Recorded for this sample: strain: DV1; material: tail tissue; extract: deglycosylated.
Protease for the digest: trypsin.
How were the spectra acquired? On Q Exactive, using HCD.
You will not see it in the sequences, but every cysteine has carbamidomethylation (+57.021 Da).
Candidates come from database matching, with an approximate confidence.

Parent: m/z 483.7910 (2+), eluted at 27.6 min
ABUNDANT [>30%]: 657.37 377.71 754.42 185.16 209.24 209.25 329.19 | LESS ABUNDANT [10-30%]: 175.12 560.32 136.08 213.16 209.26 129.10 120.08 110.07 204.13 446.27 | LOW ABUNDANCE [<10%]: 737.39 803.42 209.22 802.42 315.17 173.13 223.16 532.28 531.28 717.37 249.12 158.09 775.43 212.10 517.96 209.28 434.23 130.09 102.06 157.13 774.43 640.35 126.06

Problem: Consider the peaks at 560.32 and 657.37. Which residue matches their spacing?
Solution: They sit 97.05 apart, and that matches proline (P) (residue mass 97.05).

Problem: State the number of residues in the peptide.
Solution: 9 residues in total.

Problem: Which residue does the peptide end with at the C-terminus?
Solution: R, arginine.

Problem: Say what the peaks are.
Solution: 657.37 y6, 377.71 y7^2+, 754.42 y7, 185.16 a2, 329.19 y6^2+, 175.12 y1, 560.32 y5, 213.16 b2, 446.27 y4, 737.39 y7-17, 158.09 y1-17, 775.43 b8-17, 212.10 internal PN

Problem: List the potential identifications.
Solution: IVPPNSALR
Probability correct: 99%
Alternative assignments: none

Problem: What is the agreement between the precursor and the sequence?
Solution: Using the theoretical m/z of 483.7902, one obtains an error of +1.7 ppm.

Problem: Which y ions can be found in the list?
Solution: y1, y4, y5, y6 and y7.

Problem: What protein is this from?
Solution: Major vault protein (A0A1I8JD39), residues 121 to 129; the same sequence is also encoded elsewhere (other genes: 2).